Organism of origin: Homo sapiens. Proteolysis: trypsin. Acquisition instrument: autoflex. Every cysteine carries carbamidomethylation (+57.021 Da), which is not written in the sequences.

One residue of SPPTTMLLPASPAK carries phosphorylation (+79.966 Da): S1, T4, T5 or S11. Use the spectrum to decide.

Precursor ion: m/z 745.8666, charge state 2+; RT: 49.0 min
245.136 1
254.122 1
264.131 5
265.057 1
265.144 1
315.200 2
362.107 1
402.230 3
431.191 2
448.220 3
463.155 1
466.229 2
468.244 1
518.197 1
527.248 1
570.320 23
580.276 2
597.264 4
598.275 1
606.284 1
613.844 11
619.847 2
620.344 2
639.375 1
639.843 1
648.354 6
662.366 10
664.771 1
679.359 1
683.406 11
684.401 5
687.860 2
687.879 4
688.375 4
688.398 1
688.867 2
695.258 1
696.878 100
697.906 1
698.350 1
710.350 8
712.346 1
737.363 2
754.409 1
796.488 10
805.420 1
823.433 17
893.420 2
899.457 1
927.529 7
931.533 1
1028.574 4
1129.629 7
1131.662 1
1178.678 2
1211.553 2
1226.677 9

It is on S1, making the peptide S(ph)PPTTMLLPASPAK. There is a fit between y12++ at 613.844, y13++ at 662.366 and y12 at 1226.677 and S1, and none between y12++ at 613.844, y13++ at 662.366 and y12 at 1226.677 and T4. The site that agrees with y12++ at 613.844, y13++ at 662.366 and y12 at 1226.677 is S1 and not T5. It is S1, and not S11, that fits y6 at 570.320, y12++ at 613.844 and y7 at 683.406.

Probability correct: 0.99
Peaks accounted for:
mz,ion
264.13,b3-H3PO4
265.06,b2
315.20,y3
362.11,b3
402.23,y4
431.19,internal PTTM
463.16,b4
466.23,b5-H3PO4
570.32,y6
597.26,b6-H3PO4
613.84,y12++
662.37,y13++
683.41,y7
696.88,p-H3PO4++
710.35,b7-H3PO4
737.36,p-NH3++
796.49,y8
823.43,b8-H3PO4
927.53,y9
1028.57,y10
1129.63,y11
1226.68,y12